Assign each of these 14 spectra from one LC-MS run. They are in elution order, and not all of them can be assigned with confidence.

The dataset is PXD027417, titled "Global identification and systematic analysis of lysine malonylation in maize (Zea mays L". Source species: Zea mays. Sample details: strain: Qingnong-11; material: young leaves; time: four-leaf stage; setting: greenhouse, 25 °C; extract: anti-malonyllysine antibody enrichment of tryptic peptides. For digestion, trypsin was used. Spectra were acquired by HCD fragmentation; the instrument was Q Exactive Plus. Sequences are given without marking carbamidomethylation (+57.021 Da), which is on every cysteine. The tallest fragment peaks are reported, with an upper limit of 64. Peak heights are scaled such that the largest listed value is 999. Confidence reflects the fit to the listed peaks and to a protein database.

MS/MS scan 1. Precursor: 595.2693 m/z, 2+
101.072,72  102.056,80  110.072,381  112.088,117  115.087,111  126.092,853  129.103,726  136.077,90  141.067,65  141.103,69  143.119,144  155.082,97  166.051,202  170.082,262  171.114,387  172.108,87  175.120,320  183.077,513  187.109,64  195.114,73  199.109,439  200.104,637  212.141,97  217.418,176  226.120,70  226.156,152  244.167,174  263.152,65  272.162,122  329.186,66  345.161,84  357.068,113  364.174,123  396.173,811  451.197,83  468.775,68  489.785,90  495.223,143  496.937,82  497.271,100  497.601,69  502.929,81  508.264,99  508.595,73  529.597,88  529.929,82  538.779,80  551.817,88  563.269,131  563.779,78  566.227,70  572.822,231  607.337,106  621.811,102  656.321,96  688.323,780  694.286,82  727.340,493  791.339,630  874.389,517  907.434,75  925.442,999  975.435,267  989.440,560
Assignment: AQPTPQDEM[+15.9949]R via the M+1 peak
How sure: 0.99
Not ruled out: n/a
Modified residues: oxidation on M9
Labelled peaks: y(8)-CH4SO = 925.442; y(6)++ = 396.173; b(2) = 200.104; y(6) = 791.339; y(8) = 989.440; b(2)-NH3 = 183.077; y(6)-CH4SO = 727.340; y(1) = 175.120; y(8)++ = 495.223; y(6)-CH4SO++ = 364.174; imm(R-NH3) = 112.088; a(2) = 172.108; y(3) = 451.197; y(5) = 694.286; imm(E) = 102.056; imm(Q) = 101.072; y(4) = 566.227

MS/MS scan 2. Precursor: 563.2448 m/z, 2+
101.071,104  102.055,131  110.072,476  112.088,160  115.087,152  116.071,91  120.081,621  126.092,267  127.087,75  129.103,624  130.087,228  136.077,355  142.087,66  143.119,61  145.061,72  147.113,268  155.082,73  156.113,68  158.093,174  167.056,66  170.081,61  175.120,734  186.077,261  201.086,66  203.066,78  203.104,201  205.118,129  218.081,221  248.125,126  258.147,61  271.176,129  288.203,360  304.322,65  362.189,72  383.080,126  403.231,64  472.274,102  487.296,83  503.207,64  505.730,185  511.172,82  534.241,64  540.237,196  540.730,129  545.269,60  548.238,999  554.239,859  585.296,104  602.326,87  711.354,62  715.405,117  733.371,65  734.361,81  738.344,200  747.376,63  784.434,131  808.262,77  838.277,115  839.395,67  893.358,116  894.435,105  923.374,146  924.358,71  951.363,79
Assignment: N[+0.9840]GNTGYDDIR
How sure: 0.90
Not ruled out: NGN[+0.9840]TGYDDIR, probability 0.10
The site of the modification is ambiguous.
Modified residues: deamidation on N1
Labelled peaks, assuming the first: precursor-H2O++ = 554.239; y(1) = 175.120; y(2) = 288.203; imm(Y) = 136.077; y(6) = 738.344; y(9)++ = 505.730; y(1)-NH3 = 158.093; imm(R-NH3) = 112.088; a(9) = 923.374; y(2)-NH3 = 271.176; b(8) = 838.277; b(9) = 951.363; a(2) = 145.061; y(7) = 839.395; y(3) = 403.231

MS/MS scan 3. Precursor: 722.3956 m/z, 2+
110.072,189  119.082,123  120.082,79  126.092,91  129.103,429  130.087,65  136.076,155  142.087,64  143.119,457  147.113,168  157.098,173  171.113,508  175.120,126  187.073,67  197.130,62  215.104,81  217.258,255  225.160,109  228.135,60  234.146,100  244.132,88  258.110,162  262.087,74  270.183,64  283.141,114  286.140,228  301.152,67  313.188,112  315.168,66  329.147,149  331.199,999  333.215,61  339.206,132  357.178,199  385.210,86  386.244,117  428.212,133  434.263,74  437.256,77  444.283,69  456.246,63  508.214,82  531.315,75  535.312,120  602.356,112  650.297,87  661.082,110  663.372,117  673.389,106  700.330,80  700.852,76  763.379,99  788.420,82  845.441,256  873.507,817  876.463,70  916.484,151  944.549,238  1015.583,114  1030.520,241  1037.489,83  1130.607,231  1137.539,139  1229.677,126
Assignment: GVSGLNAGN[+0.9840]AASIPSK
How sure: 0.90
Not ruled out: n/a
Modified residues: deamidation on N9
Labelled peaks: y(3) = 331.199; a(2) = 129.103; y(9) = 845.441; y(11) = 1030.520; b(2) = 157.098; y(1) = 147.113; N[+0.9840]AA internal = 258.110; y(10) = 916.484; b(4)-H2O = 283.141; y(6) = 602.356; y(3)-H2O = 313.188; y(7) = 673.389; y(2) = 234.146; b(3) = 244.132; SIPS internal = 385.210; y(8) = 788.420; y(5) = 531.315; y(4) = 444.283; b(4) = 301.152; y(1)-NH3 = 130.087

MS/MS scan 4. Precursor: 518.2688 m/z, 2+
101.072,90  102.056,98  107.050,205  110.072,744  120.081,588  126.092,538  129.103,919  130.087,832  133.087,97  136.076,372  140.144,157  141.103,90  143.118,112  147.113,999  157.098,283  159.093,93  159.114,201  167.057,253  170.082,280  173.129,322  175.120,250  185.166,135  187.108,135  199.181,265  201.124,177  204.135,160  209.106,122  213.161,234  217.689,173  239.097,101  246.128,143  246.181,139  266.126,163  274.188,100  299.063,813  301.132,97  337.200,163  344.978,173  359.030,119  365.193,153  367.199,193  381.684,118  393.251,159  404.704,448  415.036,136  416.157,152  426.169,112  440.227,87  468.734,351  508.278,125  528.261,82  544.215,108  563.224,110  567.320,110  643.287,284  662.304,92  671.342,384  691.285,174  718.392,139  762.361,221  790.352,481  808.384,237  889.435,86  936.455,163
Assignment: VGAHYDFVK
How sure: 0.99
Not ruled out: n/a
Modified residues: none
Labelled peaks: y(1) = 147.113; a(2) = 129.103; y(1)-NH3 = 130.087; imm(H) = 110.072; imm(F) = 120.081; b(7) = 790.352; y(6)++ = 404.704; y(5) = 671.342; imm(Y) = 136.076; y(8)++ = 468.734; b(6) = 643.287; b(2) = 157.098; a(7) = 762.361; GAH internal = 266.126; y(8) = 936.455; a(4) = 337.200; y(3) = 393.251; b(4) = 365.193; HYD internal = 416.157; y(4)-NH3++ = 246.128; y(2) = 246.181; y(4) = 508.278; AH internal = 209.106; YDF internal = 426.169; HYDF internal = 563.224; HY internal = 301.132; y(7)++ = 440.227; b(8) = 889.435; b(5) = 528.261

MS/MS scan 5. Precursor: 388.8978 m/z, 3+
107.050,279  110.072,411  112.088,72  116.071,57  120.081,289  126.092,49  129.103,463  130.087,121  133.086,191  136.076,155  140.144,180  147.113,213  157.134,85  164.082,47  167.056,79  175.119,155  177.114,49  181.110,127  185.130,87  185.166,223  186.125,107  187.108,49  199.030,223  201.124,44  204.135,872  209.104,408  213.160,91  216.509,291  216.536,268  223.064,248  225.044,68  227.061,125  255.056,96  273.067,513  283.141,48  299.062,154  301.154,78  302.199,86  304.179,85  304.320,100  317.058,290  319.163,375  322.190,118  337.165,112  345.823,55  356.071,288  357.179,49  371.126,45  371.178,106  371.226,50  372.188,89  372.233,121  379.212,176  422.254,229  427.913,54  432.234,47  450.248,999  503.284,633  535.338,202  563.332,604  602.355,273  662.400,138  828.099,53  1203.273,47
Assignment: HALGAIVIAN[+0.9840]GK
How sure: 0.99
Not ruled out: n/a
Modified residues: deamidation on N10
Labelled peaks: b(5) = 450.248; y(2) = 204.135; y(5) = 503.284; b(6) = 563.332; y(1)-H2O = 129.103; imm(H) = 110.072; b(2) = 209.104; y(3) = 319.163; y(6) = 602.355; y(9)++ = 422.254; IV-CO internal = 185.166; y(1) = 147.113; a(6) = 535.338; b(4) = 379.212; b(7) = 662.400; a(2) = 181.110; y(1)-NH3 = 130.087; b(3) = 322.190; y(2)-H2O = 186.125; IV internal = 213.160; y(4)-H2O = 372.188; AL internal = 185.130; b(3)-H2O = 304.179; AL-CO internal = 157.134; y(3)-H2O = 301.154; IAN[+0.9840]G internal = 357.179; y(2)-NH3 = 187.108; b(5)-H2O = 432.234

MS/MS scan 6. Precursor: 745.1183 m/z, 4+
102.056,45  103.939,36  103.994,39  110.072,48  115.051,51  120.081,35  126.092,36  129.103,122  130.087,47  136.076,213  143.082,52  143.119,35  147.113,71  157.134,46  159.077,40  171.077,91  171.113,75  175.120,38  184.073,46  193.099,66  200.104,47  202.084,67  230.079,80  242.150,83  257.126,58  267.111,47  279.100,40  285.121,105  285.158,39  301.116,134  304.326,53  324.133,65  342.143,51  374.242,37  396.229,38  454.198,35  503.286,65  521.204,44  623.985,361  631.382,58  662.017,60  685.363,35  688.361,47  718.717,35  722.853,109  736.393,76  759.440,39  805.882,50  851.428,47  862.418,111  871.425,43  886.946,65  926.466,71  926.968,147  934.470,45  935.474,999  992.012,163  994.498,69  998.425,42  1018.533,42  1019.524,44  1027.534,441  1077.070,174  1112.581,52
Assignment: GGSTGYDNAVALPAGGRGDEEELQKENIK via the M+2 peak
How sure: 0.95
Not ruled out: n/a
Modified residues: none
Labelled peaks: y(17)++ = 935.474; y(19)++ = 1027.534; y(17)+++ = 623.985; imm(Y) = 136.076; y(20)++ = 1077.070; y(18)++ = 992.012; y(17)-NH3++ = 926.968; DNA internal = 301.116; y(1)-H2O = 129.103; b(4)-H2O = 285.121; LQ internal = 242.150; DN internal = 230.079; AV internal = 171.113; y(1) = 147.113; y(17)-H2O++ = 926.466; b(3) = 202.084; y(16)++ = 886.946; y(4) = 503.286; y(5) = 631.382; y(21)++ = 1112.581; b(2) = 115.051; b(5)-H2O = 342.143; y(15)++ = 851.428; y(1)-NH3 = 130.087; b(3)-H2O = 184.073; imm(E) = 102.056; y(19)-H2O++ = 1018.533; TG internal = 159.077; YD internal = 279.100; y(6) = 759.440; NAV internal = 285.158; y(3) = 374.242; y(19)+++ = 685.363; AV-CO internal = 143.119

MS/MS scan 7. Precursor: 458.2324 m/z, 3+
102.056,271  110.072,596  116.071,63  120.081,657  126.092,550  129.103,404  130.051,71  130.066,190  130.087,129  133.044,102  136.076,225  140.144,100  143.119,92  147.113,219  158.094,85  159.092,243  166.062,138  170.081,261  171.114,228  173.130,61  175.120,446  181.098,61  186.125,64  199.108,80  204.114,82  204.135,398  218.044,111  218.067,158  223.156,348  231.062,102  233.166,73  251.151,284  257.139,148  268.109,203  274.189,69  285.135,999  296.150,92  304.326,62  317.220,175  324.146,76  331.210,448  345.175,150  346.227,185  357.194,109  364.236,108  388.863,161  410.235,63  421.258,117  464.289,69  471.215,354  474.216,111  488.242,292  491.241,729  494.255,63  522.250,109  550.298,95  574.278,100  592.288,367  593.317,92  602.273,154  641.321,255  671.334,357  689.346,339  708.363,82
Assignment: HIIGEN[+0.9840]DEFIGK
How sure: 0.90
Not ruled out: HIIGENDEFIGK via the M+1 peak, probability 0.05
Deamidation and a 13C precursor both add about 1 Da.
Modified residues: deamidation on N6
Labelled peaks, assuming the first: imm(F) = 120.081; imm(H) = 110.072; y(1)-H2O = 129.103; y(2) = 204.135; a(2) = 223.156; b(2) = 251.151; imm(E) = 102.056; y(1) = 147.113; b(3)-H2O = 346.227; y(3) = 317.220; y(1)-NH3 = 130.087; b(4) = 421.258; b(3) = 364.236; b(5) = 550.298; y(6) = 708.363; y(4) = 464.289; y(2)-H2O = 186.125

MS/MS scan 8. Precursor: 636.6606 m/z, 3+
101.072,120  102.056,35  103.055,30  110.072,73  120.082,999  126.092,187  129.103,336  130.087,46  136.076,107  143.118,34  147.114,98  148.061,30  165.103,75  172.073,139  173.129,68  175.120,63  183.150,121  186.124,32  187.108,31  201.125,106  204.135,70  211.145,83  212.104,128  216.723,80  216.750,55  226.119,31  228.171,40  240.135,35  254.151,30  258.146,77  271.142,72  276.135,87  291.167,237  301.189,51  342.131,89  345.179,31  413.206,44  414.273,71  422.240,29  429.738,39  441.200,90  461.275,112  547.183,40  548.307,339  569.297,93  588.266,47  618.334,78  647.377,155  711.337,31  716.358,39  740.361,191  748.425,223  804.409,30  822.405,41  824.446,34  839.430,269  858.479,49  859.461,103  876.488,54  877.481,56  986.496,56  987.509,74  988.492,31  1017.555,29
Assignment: GNVKPEDVFQTVSK[+86.0004]SGK via the M+2 peak
How sure: 0.90
Not ruled out: n/a
Modified residues: malonylation on K14
Labelled peaks: imm(F) = 120.082; y(1)-H2O = 129.103; b(8) = 839.430; y(3) = 291.167; b(7) = 740.361; b(2) = 172.073; imm(Q) = 101.072; y(1) = 147.114; PEDV internal = 441.200; PED internal = 342.131; b(9) isotope = 987.509; b(3) = 271.142; y(2) = 204.135; b(9) = 986.496; PEDVF internal = 588.266; y(1)-NH3 = 130.087; b(8)-NH3 = 822.405; b(5)-NH3++ = 240.135; imm(E) = 102.056; y(2)-H2O = 186.124; y(2)-NH3 = 187.108

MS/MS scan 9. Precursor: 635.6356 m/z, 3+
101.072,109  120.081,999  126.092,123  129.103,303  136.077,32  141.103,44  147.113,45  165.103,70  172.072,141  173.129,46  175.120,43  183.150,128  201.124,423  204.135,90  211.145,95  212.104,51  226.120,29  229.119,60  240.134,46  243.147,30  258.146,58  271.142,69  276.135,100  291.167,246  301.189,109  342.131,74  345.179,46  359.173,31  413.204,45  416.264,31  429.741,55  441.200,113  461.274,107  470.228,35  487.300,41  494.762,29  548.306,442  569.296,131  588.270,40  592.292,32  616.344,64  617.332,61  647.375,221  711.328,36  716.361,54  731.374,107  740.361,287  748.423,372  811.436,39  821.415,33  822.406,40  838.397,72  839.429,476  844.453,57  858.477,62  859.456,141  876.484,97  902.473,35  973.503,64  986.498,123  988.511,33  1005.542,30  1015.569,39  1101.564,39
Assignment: DITDDDKQELDEALQR via the M+1 peak
How sure: 0.90
Not ruled out: n/a
Modified residues: none
Labelled peaks: a(2) = 201.124; imm(Q) = 101.072; y(6) = 731.374; y(14)++ = 838.397; y(5) = 616.344; y(8) = 973.503; b(2) = 229.119; y(7) = 844.453; y(1) = 175.120; y(4) = 487.300; y(9) = 1101.564; y(3) = 416.264

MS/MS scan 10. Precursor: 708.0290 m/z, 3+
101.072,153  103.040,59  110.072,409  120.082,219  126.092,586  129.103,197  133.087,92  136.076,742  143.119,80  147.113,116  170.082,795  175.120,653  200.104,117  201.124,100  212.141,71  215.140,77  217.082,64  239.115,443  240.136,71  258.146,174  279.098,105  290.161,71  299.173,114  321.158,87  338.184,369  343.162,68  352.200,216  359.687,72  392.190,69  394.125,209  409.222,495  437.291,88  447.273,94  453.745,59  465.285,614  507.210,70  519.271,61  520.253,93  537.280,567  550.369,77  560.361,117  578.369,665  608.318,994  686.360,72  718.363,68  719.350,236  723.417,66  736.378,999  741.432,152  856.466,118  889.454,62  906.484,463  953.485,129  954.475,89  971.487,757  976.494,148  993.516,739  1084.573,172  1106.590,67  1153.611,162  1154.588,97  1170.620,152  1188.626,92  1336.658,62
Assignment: HTLIIYDDLSK[+86.0004]QAQAYR via the M+1 peak
How sure: 0.90
Not ruled out: n/a
Modified residues: malonylation on K11
Labelled peaks: y(6) = 736.378; y(5) = 608.318; b(8) = 971.487; imm(Y) = 136.076; b(5) = 578.369; y(1) = 175.120; b(4) = 465.285; y(4) = 537.280; y(3) = 409.222; b(2) = 239.115; imm(H) = 110.072; y(2) = 338.184; y(6)-NH3 = 719.350; b(3) = 352.200; YDD internal = 394.125; b(9) = 1084.573; imm(Q) = 101.072; b(6) = 741.432; b(8)-H2O = 953.485; b(7) = 856.466; QA internal = 200.104; b(5)-H2O = 560.361; YD internal = 279.098; LS internal = 201.124; b(4)-H2O = 447.273; y(4)-NH3 = 520.253; b(8)-H2O isotope = 954.475; a(4) = 437.291; y(2)-NH3 = 321.158; TL internal = 215.140; a(5) = 550.369; IYDD internal = 507.210; IYD internal = 392.190; K[+86.0004]Q internal = 343.162; b(6)-H2O = 723.417; y(4)-H2O = 519.271

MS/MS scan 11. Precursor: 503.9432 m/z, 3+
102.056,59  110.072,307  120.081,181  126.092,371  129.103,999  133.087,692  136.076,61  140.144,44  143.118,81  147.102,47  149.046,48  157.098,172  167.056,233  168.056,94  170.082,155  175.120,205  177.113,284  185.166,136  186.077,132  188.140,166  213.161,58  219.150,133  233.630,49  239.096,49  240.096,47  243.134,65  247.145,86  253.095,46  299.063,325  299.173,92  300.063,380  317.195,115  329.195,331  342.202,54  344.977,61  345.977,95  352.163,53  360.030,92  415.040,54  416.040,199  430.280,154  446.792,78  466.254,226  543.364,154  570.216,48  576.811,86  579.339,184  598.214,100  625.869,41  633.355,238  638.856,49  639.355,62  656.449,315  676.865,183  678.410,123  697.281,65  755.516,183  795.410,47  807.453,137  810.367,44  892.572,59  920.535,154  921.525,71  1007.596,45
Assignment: K[+86.0004]Q[+0.9840]FVLEVLHPGR
How sure: 0.50
Not ruled out: K[+86.0004]QFVLEVLHPGR via the M+1 peak, probability 0.20; K[+86.0004]QFVLEVIHPGR via the M+1 peak, probability 0.20
Labelled peaks, assuming the first: y(3) = 329.195; imm(H) = 110.072; y(4) = 466.254; y(1) = 175.120; y(5) = 579.339; imm(F) = 120.081; y(8) = 920.535; y(7) = 807.453; y(6) = 678.410; y(8) isotope = 921.525; y(11)-H2O++ = 639.355; imm(E) = 102.056; VLE internal = 342.202; y(4)++ = 233.630

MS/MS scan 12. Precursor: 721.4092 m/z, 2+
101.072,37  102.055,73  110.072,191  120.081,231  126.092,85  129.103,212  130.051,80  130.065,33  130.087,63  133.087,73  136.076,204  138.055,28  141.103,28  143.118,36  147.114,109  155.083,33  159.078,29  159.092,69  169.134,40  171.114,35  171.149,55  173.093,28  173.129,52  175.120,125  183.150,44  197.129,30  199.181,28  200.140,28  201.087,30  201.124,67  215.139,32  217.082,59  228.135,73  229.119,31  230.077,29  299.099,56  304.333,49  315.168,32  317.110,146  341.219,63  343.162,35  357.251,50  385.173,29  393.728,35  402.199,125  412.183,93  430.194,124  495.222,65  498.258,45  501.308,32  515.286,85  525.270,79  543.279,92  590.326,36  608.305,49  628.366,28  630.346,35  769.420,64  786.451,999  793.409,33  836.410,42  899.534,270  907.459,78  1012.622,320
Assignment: SDGGILLPVSVQTR
How sure: 0.90
Not ruled out: n/a
Modified residues: none
Labelled peaks: y(7) = 786.451; y(9) = 1012.622; y(8) = 899.534; b(4) = 317.110; y(1) = 175.120; a(5) = 402.199; b(5) = 430.194; b(5)-H2O = 412.183; b(6) = 543.279; a(6) = 515.286; b(6)-H2O = 525.270; VQ internal = 228.135; y(7)-NH3 = 769.420; GGIL internal = 341.219; b(4)-H2O = 299.099; PV-CO internal = 169.134; imm(Q) = 101.072; GI-CO internal = 143.118; y(5) = 590.326; DGGI internal = 343.162; y(7)++ = 393.728; GI internal = 171.114; SVQ internal = 315.168; PV internal = 197.129; DGG internal = 230.077; VQ-CO internal = 200.140

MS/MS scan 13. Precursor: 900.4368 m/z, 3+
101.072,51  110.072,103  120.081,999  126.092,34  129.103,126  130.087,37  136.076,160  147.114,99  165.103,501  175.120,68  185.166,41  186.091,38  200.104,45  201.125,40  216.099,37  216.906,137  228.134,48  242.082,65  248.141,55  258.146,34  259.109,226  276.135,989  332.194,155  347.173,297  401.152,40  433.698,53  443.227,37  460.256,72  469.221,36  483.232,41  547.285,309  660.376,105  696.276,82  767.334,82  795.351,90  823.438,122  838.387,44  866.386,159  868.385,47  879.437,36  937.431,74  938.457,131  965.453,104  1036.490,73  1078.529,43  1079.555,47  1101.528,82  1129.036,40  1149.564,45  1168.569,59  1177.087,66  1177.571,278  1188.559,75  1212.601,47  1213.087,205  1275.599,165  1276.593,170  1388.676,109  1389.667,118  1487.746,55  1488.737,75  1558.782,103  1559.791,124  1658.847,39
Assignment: FQAPMGDGTHVAVLSSYDYISQGQK
How sure: 0.99
Not ruled out: n/a
Modified residues: none
Labelled peaks: imm(F) = 120.081; b(2) = 276.135; y(5) = 547.285; b(3) = 347.173; b(2)-NH3 = 259.109; y(11) isotope = 1276.593; y(11) = 1275.599; imm(Y) = 136.076; y(3) = 332.194; y(8) = 938.457; y(1)-H2O = 129.103; y(14) isotope = 1559.791; y(7) = 823.438; y(12) isotope = 1389.667; y(12) = 1388.676; y(6) = 660.376; y(14) = 1558.782; imm(H) = 110.072; y(1) = 147.114; y(9) = 1101.528; y(13) isotope = 1488.737; y(10) = 1188.559; y(4) = 460.256; a(2) = 248.141; y(13) = 1487.746; imm(Q) = 101.072; y(23)++ = 1212.601; QA internal = 200.104; LS internal = 201.125; PMGD internal = 401.152; QG internal = 186.091; SQ internal = 216.099; y(1)-NH3 = 130.087; y(4)-NH3 = 443.227; y(2)-NH3 = 258.146

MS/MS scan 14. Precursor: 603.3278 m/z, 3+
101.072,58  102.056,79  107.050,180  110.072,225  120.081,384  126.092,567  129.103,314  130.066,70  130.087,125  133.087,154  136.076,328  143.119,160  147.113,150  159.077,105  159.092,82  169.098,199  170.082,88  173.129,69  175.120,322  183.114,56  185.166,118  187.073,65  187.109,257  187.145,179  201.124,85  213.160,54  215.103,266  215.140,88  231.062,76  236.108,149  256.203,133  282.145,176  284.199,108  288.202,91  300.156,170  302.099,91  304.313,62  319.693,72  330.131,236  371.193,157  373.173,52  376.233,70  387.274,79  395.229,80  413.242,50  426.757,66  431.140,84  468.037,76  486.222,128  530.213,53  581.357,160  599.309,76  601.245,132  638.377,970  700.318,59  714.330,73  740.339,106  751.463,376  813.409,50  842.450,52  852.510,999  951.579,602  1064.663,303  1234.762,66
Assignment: VN[+0.9840]DAEK[+86.0004]LVTIGGHVLR
How sure: 0.90
Not ruled out: n/a
Modified residues: deamidation on N2 and malonylation on K6
Labelled peaks: y(8) = 852.510; y(6) = 638.377; y(9) = 951.579; y(7) = 751.463; y(1) = 175.120; y(10) = 1064.663; b(2) = 215.103; a(2) = 187.109; b(3) = 330.131; imm(H) = 110.072; TI-CO internal = 187.145; y(5) = 581.357; LV-CO internal = 185.166; DA-CO internal = 159.077; N[+0.9840]DA internal = 302.099; y(2) = 288.202; TI internal = 215.140; VT internal = 201.124; N[+0.9840]DAE internal = 431.140; imm(E) = 102.056; y(3) = 387.274; N[+0.9840]D internal = 231.062; y(6)++ = 319.693; y(7)++ = 376.233; VT-CO internal = 173.129; y(8)++ = 426.757; DA internal = 187.073; VT-H2O internal = 183.114; LV internal = 213.160; b(5) = 530.213